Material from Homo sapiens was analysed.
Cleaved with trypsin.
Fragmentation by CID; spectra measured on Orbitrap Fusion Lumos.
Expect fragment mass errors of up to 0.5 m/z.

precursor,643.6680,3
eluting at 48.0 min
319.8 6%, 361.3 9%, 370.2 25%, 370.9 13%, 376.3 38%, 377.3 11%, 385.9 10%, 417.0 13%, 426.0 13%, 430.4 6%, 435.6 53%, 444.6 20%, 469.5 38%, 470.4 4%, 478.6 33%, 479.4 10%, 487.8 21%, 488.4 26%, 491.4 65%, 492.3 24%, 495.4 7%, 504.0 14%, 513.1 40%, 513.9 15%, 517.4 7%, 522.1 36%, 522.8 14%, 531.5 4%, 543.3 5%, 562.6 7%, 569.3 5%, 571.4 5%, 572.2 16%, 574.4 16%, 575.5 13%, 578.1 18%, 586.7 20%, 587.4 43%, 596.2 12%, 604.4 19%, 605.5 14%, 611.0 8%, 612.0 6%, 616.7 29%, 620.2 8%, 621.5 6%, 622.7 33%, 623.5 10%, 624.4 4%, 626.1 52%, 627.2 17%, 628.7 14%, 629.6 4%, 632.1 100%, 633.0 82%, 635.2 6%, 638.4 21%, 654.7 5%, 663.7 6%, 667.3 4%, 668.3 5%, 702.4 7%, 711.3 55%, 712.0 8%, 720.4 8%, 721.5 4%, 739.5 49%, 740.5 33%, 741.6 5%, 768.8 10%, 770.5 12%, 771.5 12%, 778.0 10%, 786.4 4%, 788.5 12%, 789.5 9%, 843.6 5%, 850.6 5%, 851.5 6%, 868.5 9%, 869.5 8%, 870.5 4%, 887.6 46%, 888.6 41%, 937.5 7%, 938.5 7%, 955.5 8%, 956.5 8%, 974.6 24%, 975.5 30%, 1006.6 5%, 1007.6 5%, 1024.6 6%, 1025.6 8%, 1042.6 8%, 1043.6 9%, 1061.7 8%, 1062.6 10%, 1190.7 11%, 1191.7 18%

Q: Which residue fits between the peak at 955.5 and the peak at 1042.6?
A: Spacing 87.1 -> serine (S), residue mass 87.0.

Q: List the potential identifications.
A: [TMT6plex]-SISSPSVSSETM[Oxidation]DK[TMT6plex] - very strong, 99%

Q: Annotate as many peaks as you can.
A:
m/z 491.4: y2+
m/z 435.6: b7-H2O++
m/z 739.5: y4+
m/z 887.6: b7+
m/z 376.3: y1+
m/z 522.1: y7++
m/z 370.2: y4++
m/z 974.6: b8+
m/z 492.3: y2+ 13C
m/z 487.8: b8++
m/z 638.4: y3+
m/z 444.6: b7++
m/z 604.4: b4+
m/z 788.5: b6+
m/z 596.2: b10++
m/z 770.5: b6-H2O+
m/z 377.3: y1+ 13C
m/z 1190.7: b10+
m/z 868.5: y5+
m/z 1043.6: b9-H2O+
m/z 1042.6: y7+
m/z 955.5: y6+
m/z 1061.7: b9+
m/z 938.5: y6-NH3+
m/z 517.4: b3+
m/z 937.5: y6-H2O+
m/z 319.8: y3++
m/z 430.4: b2+
m/z 1024.6: y7-H2O+
m/z 851.5: y5-NH3+
m/z 621.5: y3-NH3+
m/z 850.6: y5-H2O+
m/z 571.4: y8++
m/z 531.5: b9++

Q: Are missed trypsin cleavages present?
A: No site was missed.

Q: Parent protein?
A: E3 SUMO-protein ligase RanBP2 (RANBP2, P49792), residues 2802 to 2815.

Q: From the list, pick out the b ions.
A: b2, b3, b4, b6, b7, b8, b9 and b10.

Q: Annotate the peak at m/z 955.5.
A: The annotation at m/z 955.5 is y6+, which stands for the last 6 residues (SETMDK), charge 1+.